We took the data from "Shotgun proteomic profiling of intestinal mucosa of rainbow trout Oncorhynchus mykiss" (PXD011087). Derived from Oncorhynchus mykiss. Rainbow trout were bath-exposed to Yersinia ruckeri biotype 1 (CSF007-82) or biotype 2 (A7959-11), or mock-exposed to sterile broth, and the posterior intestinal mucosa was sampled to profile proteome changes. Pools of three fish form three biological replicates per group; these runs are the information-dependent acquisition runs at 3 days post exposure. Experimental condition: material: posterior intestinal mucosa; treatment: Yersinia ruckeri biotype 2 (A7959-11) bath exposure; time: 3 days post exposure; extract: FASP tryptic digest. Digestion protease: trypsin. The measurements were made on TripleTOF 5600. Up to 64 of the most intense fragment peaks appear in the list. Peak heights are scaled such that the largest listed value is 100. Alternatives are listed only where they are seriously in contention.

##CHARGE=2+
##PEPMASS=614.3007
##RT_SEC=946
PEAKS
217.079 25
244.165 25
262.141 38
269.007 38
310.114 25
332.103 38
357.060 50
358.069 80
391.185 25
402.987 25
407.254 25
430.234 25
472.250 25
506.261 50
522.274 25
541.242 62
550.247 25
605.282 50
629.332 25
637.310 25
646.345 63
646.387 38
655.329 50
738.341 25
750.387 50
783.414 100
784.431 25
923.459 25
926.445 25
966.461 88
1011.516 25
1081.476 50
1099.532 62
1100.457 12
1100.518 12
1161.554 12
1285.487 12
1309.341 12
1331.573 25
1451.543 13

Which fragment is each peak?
[(783.414, "y6"), (966.461, "b8"), (646.345, "y5"), (541.242, "b9 2+"), (506.261, "y8 2+"), (605.282, "p-H2O 2+"), (1081.476, "b9"), (262.141, "y2"), (332.103, "b3"), (217.079, "b2"), (391.185, "y3"), (522.274, "int DLHR"), (629.332, "y5-NH3"), (738.341, "b6"), (1011.516, "y8")]

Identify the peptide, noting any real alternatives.
SEDLHRVEDK
Match confidence: high

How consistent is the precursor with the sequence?
The computed m/z is 614.3018; the error is therefore -1.9 ppm.

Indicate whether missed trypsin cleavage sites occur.
The chain stayed uncut after R6, which makes 1.

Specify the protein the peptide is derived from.
Complement C3 (c3, P98093), residues 1581 to 1590 (other genes whose proteins hold it: 1).